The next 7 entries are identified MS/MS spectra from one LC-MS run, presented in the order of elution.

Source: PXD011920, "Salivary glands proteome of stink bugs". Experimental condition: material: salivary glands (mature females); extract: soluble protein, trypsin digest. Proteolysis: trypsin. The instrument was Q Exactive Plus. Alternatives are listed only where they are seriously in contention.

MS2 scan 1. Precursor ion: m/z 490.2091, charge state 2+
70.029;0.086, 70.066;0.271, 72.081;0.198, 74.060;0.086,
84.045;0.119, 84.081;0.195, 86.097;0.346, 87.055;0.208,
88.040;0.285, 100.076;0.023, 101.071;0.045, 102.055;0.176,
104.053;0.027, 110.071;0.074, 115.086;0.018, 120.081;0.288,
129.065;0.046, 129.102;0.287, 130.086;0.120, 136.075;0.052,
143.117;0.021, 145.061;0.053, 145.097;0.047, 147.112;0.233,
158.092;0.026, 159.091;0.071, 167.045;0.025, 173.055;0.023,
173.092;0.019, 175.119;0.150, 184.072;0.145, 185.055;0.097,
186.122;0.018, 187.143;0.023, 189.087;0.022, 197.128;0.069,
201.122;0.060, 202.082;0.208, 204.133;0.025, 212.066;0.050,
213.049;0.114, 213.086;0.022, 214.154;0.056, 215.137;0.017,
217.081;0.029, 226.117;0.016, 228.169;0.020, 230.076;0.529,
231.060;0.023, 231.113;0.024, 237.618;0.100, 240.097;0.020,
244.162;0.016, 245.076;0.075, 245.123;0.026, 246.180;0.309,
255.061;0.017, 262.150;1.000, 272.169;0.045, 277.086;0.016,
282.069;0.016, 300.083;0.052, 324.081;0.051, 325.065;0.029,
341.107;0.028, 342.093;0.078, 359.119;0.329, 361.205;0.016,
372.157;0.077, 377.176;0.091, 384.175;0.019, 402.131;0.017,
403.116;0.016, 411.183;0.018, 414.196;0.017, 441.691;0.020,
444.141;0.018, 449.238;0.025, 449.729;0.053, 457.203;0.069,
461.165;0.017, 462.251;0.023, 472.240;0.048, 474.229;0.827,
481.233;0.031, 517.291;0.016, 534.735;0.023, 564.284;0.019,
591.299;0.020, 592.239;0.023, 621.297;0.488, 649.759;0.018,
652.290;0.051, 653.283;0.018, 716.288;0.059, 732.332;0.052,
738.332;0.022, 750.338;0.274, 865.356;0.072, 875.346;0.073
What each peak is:
| m/z | ion |
|---|---|
| 175.119 | y(1) +R |
| 262.150 | y(2) +S |
| 377.176 | y(3) +D |
| 474.229 | y(4) +P |
| 237.618 | y(4)(2+) |
| 621.297 | y(5) +F |
| 750.338 | y(6) +E |
| 230.076 | b(2) +ND |
| 359.119 | b(3) +E |
| 158.092 | y(1)-17 |
| 245.123 | y(2)-17 |
| 457.203 | y(4)-17 |
| 732.332 | y(6)-18 |
| 212.066 | b(2)-18 |
| 213.049 | b(2)-17 |
| 341.107 | b(3)-18 |
| 342.093 | b(3)-17 |
| 87.055 | a(1) |
| 202.082 | a(2) |
| 213.086 | internal PD |
| 217.081 | internal DE-28 |
| 245.076 | internal DE |
| 70.066 | imm(P) |
| 84.045 | imm(E-18) |
| 88.040 | imm(D) |
| 102.055 | imm(E) |
| 120.081 | imm(F) |
Leading candidate: NDEFPDSR
ID confidence: very strong, 99%

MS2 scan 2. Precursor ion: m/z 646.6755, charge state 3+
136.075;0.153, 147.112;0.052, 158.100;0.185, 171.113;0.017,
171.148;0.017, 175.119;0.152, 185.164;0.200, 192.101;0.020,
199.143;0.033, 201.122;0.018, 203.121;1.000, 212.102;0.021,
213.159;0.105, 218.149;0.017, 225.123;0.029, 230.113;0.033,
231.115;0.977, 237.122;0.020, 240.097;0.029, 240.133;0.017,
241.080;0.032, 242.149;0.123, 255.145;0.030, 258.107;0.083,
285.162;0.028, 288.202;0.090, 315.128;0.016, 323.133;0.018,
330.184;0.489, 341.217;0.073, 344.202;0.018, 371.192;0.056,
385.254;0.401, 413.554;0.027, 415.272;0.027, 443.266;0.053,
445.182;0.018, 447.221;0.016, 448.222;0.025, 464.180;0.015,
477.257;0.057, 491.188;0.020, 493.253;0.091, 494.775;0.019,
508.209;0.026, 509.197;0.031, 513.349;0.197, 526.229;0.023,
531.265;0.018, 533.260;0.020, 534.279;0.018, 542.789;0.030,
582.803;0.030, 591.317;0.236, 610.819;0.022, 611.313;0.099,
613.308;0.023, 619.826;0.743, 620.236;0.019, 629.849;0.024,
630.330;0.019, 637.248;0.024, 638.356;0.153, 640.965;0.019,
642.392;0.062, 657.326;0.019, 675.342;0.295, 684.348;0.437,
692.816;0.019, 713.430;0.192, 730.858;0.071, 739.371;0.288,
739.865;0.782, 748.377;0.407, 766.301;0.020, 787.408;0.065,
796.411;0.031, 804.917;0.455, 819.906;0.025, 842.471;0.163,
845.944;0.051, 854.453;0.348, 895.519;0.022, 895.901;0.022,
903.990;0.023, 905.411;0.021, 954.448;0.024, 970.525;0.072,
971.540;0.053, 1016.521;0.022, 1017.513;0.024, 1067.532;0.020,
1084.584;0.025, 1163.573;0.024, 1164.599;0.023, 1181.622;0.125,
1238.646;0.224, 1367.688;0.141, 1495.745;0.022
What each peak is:
| m/z | ion |
|---|---|
| 175.119 | y(1) +R |
| 288.202 | y(2) +L |
| 385.254 | y(3) +P |
| 513.349 | y(4) +K |
| 642.392 | y(5) +E |
| 713.430 | y(6) +A |
| 842.471 | y(7) +E |
| 970.525 | y(8) +Q |
| 542.789 | y(9)(2+) +N |
| 1181.622 | y(10) +P |
| 591.317 | y(10)(2+) |
| 1238.646 | y(11) +G |
| 619.826 | y(11)(2+) |
| 1367.688 | y(12) +E |
| 684.348 | y(12)(2+) |
| 1495.745 | y(13) +Q |
| 748.377 | y(13)(2+) |
| 804.917 | y(14)(2+) +I |
| 903.990 | y(16)(2+) +VV |
| 231.115 | b(2) +MV |
| 330.184 | b(3) +V |
| 443.266 | b(4) +I |
| 477.257 | y(8)-17(2+) |
| 534.279 | y(9)-17(2+) |
| 1164.599 | y(10)-17 |
| 582.803 | y(10)-17(2+) |
| 610.819 | y(11)-18(2+) |
| 611.313 | y(11)-17(2+) |
| 675.342 | y(12)-18(2+) |
| 739.865 | y(13)-17(2+) |
| 796.411 | y(14)-17(2+) |
| 845.944 | y(15)-17(2+) |
| 203.121 | a(2) |
| 415.272 | a(4) |
| 171.148 | internal VV-28 |
| 185.164 | internal VI-28 |
| 199.143 | internal VV |
| 212.102 | internal PN |
| 213.159 | internal VI |
| 230.113 | internal QE-28 |
| 240.097 | internal QE-18 |
| 242.149 | internal IQ |
| 258.107 | internal QE |
| 315.128 | internal QEG |
| 341.217 | internal VIQ |
| 371.192 | internal IQE |
Leading candidate: MVVIQEGPNQEAEKPLR
ID confidence: very strong, 99%

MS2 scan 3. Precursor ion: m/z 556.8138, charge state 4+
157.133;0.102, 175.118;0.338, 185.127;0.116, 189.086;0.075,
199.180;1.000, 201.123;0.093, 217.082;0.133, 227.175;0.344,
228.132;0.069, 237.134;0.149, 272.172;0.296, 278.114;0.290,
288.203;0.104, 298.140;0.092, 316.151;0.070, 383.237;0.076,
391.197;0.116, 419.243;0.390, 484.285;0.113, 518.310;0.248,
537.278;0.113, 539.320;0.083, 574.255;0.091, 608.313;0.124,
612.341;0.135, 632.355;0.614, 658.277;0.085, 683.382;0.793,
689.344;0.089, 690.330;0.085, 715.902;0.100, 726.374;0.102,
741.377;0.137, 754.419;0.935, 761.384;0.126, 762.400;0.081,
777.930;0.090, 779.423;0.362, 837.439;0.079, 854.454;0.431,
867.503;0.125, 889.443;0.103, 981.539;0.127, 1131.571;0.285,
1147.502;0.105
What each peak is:
| m/z | ion |
|---|---|
| 383.237 | y(3) +HVK |
| 484.285 | y(4) +T |
| 612.341 | y(5) +Q |
| 683.382 | y(6) +A |
| 754.419 | y(7) +A |
| 867.503 | y(8) +L |
| 981.539 | y(9) +N |
| 227.175 | b(2) +II |
| 199.180 | a(2) |
| 298.140 | internal PAE |
| 316.151 | internal SEV |
| 391.197 | internal IYN |
Leading candidate: IISEVKPAEIYNLAAQTHVK
ID confidence: strong, 90%

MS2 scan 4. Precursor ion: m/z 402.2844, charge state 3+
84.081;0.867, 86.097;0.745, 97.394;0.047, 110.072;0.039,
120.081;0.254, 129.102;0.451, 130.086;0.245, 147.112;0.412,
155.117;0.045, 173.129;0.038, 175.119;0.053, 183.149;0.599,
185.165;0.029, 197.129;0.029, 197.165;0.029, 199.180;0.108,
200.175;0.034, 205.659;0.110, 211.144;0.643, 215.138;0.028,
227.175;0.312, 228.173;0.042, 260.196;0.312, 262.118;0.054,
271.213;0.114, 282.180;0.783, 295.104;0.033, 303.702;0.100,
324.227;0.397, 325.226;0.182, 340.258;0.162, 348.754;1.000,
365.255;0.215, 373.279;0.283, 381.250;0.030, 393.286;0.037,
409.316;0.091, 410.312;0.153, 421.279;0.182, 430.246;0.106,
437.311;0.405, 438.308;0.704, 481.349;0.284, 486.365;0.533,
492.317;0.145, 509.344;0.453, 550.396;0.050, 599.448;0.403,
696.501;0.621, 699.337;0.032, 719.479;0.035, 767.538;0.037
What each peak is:
| m/z | ion |
|---|---|
| 147.112 | y(1) +K |
| 260.196 | y(2) +I |
| 373.279 | y(3) +L |
| 486.365 | y(4) +I |
| 599.448 | y(5) +L |
| 696.501 | y(6) +P |
| 348.754 | y(6)(2+) |
| 767.538 | y(7) +A |
| 228.173 | b(2) +KV |
| 325.226 | b(3) +P |
| 438.308 | b(4) +L |
| 509.344 | b(5) +A |
| 303.702 | b(6)(2+) +P |
| 719.479 | b(7) +L |
| 129.102 | y(1)-18 |
| 130.086 | y(1)-17 |
| 211.144 | b(2)-17 |
| 421.279 | b(4)-17 |
| 492.317 | b(5)-17 |
| 200.175 | a(2) |
| 410.312 | a(4) |
| 481.349 | a(5) |
| 197.129 | internal VP |
| 199.180 | internal LI-28 |
| 227.175 | internal LI |
| 282.180 | internal PLA |
| 324.227 | internal PLI |
| 340.258 | internal LIL |
| 381.250 | internal VPLA |
| 437.311 | internal PLIL |
| 550.396 | internal PLILI |
| 84.081 | imm(K-17) |
| 86.097 | imm(L/I) |
Leading candidate: KVPLAPLILIK
ID confidence: very strong, 99%

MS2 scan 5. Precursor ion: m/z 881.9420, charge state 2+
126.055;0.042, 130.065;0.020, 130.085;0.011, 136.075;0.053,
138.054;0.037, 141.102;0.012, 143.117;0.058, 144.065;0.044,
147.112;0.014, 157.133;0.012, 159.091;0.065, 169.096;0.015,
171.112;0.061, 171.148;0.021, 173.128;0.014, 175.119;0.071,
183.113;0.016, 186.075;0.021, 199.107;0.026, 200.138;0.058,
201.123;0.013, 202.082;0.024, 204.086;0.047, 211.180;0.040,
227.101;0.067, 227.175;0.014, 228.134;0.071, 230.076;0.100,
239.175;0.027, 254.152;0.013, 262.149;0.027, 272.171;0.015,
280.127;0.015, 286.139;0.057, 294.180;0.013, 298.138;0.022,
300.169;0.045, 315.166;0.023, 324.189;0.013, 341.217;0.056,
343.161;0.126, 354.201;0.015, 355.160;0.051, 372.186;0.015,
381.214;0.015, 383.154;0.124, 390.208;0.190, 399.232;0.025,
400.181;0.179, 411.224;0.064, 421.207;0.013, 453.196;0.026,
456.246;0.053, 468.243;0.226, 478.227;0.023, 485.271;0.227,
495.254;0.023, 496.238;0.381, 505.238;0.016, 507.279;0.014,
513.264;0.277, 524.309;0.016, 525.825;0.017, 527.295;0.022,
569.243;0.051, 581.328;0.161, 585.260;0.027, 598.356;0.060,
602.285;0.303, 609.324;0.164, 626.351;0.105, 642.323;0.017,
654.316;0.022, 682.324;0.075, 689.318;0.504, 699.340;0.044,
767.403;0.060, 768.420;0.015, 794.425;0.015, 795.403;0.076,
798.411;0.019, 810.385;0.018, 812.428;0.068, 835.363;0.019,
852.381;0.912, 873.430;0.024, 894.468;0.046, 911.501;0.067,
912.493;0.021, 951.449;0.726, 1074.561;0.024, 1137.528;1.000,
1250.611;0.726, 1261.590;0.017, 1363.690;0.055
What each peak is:
| m/z | ion |
|---|---|
| 175.119 | y(1) +R |
| 262.149 | y(2) +S |
| 390.208 | y(3) +Q |
| 505.238 | y(4) +D |
| 602.285 | y(5) +P |
| 689.318 | y(6) +S |
| 852.381 | y(7) +Y |
| 951.449 | y(8) +V |
| 1137.528 | y(9) +W |
| 1250.611 | y(10) +L |
| 1363.690 | y(11) +L |
| 171.112 | b(2) +GL |
| 286.139 | b(3) +D |
| 400.181 | b(4) +N |
| 513.264 | b(5) +L |
| 626.351 | b(6) +L |
| 812.428 | b(7) +W |
| 911.501 | b(8) +V |
| 1074.561 | b(9) +Y |
| 585.260 | y(5)-17 |
| 383.154 | b(4)-17 |
| 495.254 | b(5)-18 |
| 496.238 | b(5)-17 |
| 609.324 | b(6)-17 |
| 795.403 | b(7)-17 |
| 894.468 | b(8)-17 |
| 143.117 | a(2) |
| 372.186 | a(4) |
| 485.271 | a(5) |
| 598.356 | a(6) |
| 873.430 | parent-17(2+) |
| 200.138 | internal NL-28 |
| 202.082 | internal DN-28 |
| 227.175 | internal LL |
| 228.134 | internal NL |
| 230.076 | internal DN |
| 300.169 | internal LW |
| 341.217 | internal NLL |
| 343.161 | internal LDN |
| 456.246 | internal LDNL |
| 527.295 | internal NLLW |
| 136.075 | imm(Y) |
| 159.091 | imm(W) |
Leading candidate: GLDNLLWVYSPDQSR
ID confidence: very strong, 98%

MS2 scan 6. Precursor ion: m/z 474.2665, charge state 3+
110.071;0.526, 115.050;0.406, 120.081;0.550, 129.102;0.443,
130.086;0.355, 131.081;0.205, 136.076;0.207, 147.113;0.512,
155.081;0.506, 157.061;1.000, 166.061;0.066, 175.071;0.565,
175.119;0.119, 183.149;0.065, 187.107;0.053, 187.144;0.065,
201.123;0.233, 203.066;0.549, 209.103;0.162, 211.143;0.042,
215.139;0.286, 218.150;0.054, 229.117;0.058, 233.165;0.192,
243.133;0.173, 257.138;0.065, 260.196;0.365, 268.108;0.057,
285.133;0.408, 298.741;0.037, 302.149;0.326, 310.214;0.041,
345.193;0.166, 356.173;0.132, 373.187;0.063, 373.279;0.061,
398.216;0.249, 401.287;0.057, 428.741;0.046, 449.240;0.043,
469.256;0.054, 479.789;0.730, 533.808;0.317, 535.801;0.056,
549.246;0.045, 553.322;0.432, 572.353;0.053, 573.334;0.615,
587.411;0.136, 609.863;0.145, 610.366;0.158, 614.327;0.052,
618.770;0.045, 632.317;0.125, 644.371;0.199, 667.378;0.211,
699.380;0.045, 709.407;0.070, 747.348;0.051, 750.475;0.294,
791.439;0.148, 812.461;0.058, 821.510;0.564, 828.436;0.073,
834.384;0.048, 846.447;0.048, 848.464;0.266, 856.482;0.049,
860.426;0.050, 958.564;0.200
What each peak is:
| m/z | ion |
|---|---|
| 147.113 | y(1) +K |
| 260.196 | y(2) +L |
| 373.279 | y(3) +L |
| 187.144 | y(3)(2+) |
| 587.411 | y(5) +IT |
| 750.475 | y(6) +Y |
| 821.510 | y(7) +A |
| 958.564 | y(8) +H |
| 479.789 | y(8)(2+) |
| 553.322 | y(9)(2+) +F |
| 609.863 | y(10)(2+) +I |
| 667.378 | y(11)(2+) +D |
| 203.066 | b(2) +SD |
| 129.102 | y(1)-18 |
| 130.086 | y(1)-17 |
| 175.071 | a(2) |
| 201.123 | internal DI-28 |
| 209.103 | internal HA |
| 215.139 | internal IT |
| 229.117 | internal DI |
| 257.138 | internal FH-28 |
| 285.133 | internal FH |
| 356.173 | internal FHA |
| 398.216 | internal IFH |
| 449.240 | internal AYIT |
| 469.256 | internal IFHA |
| 110.071 | imm(H) |
| 120.081 | imm(F) |
| 136.076 | imm(Y) |
| 610.366 | y(10)(2+) 13C |
Leading candidate: SDIFHAYITLLK
ID confidence: very strong, 99%

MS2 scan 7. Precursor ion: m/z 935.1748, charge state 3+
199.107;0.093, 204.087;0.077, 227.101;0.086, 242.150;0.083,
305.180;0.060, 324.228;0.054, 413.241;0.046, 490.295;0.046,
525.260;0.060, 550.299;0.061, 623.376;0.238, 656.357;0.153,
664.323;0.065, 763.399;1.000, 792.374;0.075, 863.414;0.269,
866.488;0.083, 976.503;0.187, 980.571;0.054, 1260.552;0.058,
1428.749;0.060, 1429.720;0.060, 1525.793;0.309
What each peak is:
| m/z | ion |
|---|---|
| 305.180 | y(3) +TGK |
| 664.323 | y(7) |
| 792.374 | y(8) +Q |
| 863.414 | y(9) +A |
| 976.503 | y(10) +I |
| 1428.749 | y(14) |
| 1525.793 | y(15) +P |
| 763.399 | y(15)(2+) |
| 242.150 | b(2) +IQ |
| 656.357 | b(6) |
| 866.488 | b(8) +PI |
| 525.260 | b(5)-18 |
| 324.228 | internal LPI |
| 413.241 | internal LLAD |
| 550.299 | internal PPQNL |
| 623.376 | internal PILLAD |
Leading candidate: IQETALPILLADPPQNLIAQSQSGTGK
ID confidence: strong, 90%